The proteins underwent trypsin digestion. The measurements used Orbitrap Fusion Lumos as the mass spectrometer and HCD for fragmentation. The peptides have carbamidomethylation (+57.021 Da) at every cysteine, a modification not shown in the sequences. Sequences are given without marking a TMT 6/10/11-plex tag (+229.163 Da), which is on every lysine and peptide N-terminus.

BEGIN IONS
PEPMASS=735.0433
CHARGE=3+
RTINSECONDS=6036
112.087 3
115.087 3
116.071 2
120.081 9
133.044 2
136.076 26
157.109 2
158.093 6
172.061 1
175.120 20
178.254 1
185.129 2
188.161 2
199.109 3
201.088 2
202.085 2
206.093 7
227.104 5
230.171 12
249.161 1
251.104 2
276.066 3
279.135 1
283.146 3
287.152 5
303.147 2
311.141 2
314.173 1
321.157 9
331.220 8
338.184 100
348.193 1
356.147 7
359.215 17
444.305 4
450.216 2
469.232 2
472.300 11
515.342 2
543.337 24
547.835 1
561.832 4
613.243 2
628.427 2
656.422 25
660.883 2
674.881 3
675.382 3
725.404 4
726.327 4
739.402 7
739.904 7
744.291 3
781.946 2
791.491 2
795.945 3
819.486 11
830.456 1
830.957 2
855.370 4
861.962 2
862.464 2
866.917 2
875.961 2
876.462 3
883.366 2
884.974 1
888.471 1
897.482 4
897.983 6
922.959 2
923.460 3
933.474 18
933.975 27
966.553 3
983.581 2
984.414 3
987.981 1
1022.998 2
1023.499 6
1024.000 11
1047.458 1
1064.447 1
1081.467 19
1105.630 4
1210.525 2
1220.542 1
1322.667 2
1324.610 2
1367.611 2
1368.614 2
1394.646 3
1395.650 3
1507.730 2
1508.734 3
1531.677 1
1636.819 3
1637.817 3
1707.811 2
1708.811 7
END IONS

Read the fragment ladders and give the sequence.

Precursor (3+) at m/z 735.0433: neutral mass 2202.108 Da.

We read the y series from the C-terminus, starting from water plus a proton (19.018):
y1 175.120: +156.102 = R
y2 338.184: +163.064 = Y
y4 613.243: +275.059 = a gap that may be C(+57.02) + D (this step gives no order)
y5 726.327: +113.084 = L/I
y6 855.370: +129.043 = E
y7 984.414: +129.044 = E
y8 1081.467: +97.053 = P
Going from the last y ion to the whole peptide (MH+): 1121.65 = an open gap

In the b series, reading runs from the N-terminus and begins at a proton (1.007):
b1 359.215: +358.208 = E with the terminal +229.16
b2 472.300: +113.085 = L/I
b3 543.337: +71.037 = A
b4 656.422: +113.085 = L/I
b5 819.486: +163.064 = Y
b6 966.553: +147.067 = F

Given the precursor mass, the b ion at 966.553 and the y ion at 1081.467 break bonds that are 156.10 apart: R

Partial sequence: ELALYFRPEEL{275.059}YR. Leu and Ile weigh the same, so both are written L.

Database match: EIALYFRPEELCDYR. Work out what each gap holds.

- C(cam)D: calculated 275.058, observed 275.059
The peptide's calculated mass is 2202.098 Da.

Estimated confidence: 99%
Identified fragments: 338.18 (y2), 933.98 (b13++ isotope), 136.08 (immonium Y), 656.42 (b4), 543.34 (b3), 175.12 (y1), 1081.47 (y8), 933.47 (b13++), 359.22 (b1), 230.17 (intact tag), 819.49 (b5), 472.30 (b2), 321.16 (y2-NH3), 120.08 (immonium F), 331.22 (a1), 739.90 (b10++ isotope), 739.40 (b10++), 356.15 (internal PEE), 158.09 (y1-NH3), 227.10 (internal PE), 726.33 (y5), 855.37 (y6), 561.83 (b7++), 1105.63 (b7-NH3), 444.31 (a2), 966.55 (b6), 112.09 (immonium R-NH3), 675.38 (b9++ isotope), 674.88 (b9++), 283.15 (internal YF-CO), 744.29 (internal PEELCD), 876.46 (b12++ isotope), 199.11 (internal PE-CO), 276.07 (internal CD), 795.95 (b11++), 984.41 (y7), 923.46 (y14++ isotope), 628.43 (a4), 791.49 (a5), 469.23 (internal PEEL), 133.04 (immonium C(cam)), 875.96 (b12++), 185.13 (internal IA), 515.34 (a3), 1368.61 (y10-NH3 isotope), 922.96 (y14++), 1367.61 (y10-NH3), 613.24 (y4), 311.14 (internal YF), 157.11 (y1-H2O), 348.19 (internal ALY), 1064.45 (y8-NH3), 1220.54 (y9-NH3)